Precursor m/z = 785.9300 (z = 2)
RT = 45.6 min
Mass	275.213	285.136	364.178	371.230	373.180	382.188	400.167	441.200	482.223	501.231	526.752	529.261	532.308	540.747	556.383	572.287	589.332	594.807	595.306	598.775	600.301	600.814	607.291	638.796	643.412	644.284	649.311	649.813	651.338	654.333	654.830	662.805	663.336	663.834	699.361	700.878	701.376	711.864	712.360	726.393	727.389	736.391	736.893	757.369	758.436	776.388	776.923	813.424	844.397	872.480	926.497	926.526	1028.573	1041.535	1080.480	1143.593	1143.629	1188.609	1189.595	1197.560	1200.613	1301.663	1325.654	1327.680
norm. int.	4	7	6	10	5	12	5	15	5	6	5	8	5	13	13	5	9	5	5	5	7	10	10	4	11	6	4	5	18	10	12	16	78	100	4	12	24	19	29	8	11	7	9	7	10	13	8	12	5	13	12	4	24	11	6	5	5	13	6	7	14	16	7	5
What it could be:
1. VAVTGDGVNDSPALKK 0.99
Mods: none | Molecular formula: C67H115N19O24 | Mass error: +5.9 ppm | Bond coverage: 12 of 15 | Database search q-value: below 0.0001 | Specificity: one end was not made by the enzyme
Labelled peaks: 1028.57 = y10, 651.34 = y13 2+, 1301.66 = y13, 1200.61 = y12, 556.38 = y5, 872.48 = y8, 700.88 = y14 2+, 813.42 = b9, 643.41 = y6, 727.39 = y15-H2O 2+, 600.81 = y12 2+, 758.44 = y7, 371.23 = b4, 736.89 = y15 2+ M+1, 776.92 = precursor-H2O 2+, 736.39 = y15 2+, 600.30 = b7, 1143.59 = y11, 699.36 = b8, 275.21 = y2

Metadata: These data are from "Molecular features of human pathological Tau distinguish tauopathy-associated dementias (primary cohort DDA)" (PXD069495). Taxonomy: Homo sapiens. Sample conditions: material: cerebral cortex; clinical group: Alzheimer disease; extract: sarkosyl-insoluble fraction. Protein cleavage by trypsin. Spectra from timsTOF Pro.